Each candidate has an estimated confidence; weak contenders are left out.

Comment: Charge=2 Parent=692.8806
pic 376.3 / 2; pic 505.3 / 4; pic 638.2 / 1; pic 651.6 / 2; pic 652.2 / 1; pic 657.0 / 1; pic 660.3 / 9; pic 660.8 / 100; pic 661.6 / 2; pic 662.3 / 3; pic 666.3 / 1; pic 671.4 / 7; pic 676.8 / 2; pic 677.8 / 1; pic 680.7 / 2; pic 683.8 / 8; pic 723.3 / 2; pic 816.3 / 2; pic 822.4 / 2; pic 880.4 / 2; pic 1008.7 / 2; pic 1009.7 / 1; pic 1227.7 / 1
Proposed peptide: [+229.1629]-M[+15.9949]SVVW[+31.9898]EK[+229.1629] (tentative)
Precursor neutral mass: 1383.747 Da
Assignments:
y1+: 376.3
y2+: 505.3
y3+: 723.3
b4+: 662.3
b5+: 880.4
precursor-H2O++: 683.8

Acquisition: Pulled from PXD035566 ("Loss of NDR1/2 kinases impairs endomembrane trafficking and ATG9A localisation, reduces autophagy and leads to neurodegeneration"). Taxonomy: Mus musculus. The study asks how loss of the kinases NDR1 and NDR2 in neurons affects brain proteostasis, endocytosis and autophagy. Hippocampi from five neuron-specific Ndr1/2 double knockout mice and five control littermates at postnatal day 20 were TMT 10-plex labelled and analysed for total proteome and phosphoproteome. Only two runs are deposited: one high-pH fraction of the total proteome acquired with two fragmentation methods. Recorded for this sample: strain: C57BL/6J background; material: hippocampus; time: postnatal day 20; extract: total proteome (phospho-enrichment flow-through), high-pH reversed-phase fraction; tmt mix: 5 control and 5 Ndr1/2 double knockout hippocampi; fraction: high-pH fraction 4. Proteins were cut into peptides with trypsin. Acquisition: CID on Orbitrap Eclipse. MS2 resolution: low (0.5 m/z tolerance).